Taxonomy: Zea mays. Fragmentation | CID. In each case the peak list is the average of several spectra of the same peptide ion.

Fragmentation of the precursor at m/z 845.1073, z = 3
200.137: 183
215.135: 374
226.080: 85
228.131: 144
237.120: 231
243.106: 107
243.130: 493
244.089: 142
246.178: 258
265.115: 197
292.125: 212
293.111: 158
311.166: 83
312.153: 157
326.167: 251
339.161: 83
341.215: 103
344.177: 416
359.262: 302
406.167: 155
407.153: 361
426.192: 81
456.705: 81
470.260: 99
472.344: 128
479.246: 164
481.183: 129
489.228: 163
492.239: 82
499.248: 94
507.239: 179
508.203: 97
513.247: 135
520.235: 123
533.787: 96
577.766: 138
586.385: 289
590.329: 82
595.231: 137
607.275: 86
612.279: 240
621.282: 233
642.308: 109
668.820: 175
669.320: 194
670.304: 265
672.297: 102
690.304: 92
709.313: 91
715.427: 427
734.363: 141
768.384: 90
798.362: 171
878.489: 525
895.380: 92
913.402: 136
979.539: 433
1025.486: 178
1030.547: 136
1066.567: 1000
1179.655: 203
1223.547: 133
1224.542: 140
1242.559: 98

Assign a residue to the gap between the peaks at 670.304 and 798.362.
A residue mass of 128.059, that of glutamine (Q), matches the observed gap of 128.058.

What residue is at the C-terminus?
Lysine (K)

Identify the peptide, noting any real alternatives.
LETYYQNIESLLSTYENIIVK
Est. probability: 99%

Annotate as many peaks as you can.
- y9, 1066.567
- y7, 878.489
- b2, 243.130
- y8, 979.539
- y6, 715.427
- b3, 344.177
- a2, 215.135
- internal YEN, 407.153
- y3, 359.262
- y5, 586.385
- b5, 670.304
- y2, 246.178
- b3-H2O, 326.167
- internal TY-CO, 237.120
- internal YQ, 292.125
- y10, 1179.655
- internal TY, 265.115
- internal NI-CO, 200.137
- b4, 507.239
- b8, 1025.486
- b6, 798.362
- a4, 479.246
- b4-H2O, 489.228
- internal YE, 293.111
- internal YQN, 406.167
- internal NI, 228.131
- internal EN, 244.089
- b10-NH3, 1224.542
- b10-H2O, 1223.547
- internal STYE, 481.183
- y4, 472.344
- internal YENI, 520.235
- a5, 642.308
- internal QN, 243.106
- internal NII, 341.215
- internal ENII, 470.260
- internal TYEN, 508.203
- y9²⁺, 533.787
- b7-NH3, 895.380
- internal EN-H2O, 226.080
- y10²⁺, 590.329

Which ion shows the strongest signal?
m/z 1066.567 is assigned as y9, that is, the last 9 residues (STYENIIVK), charge 1+.

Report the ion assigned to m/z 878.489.
The peak at m/z 878.489 is the ion y7, which here means the last 7 residues (YENIIVK), charge 1+.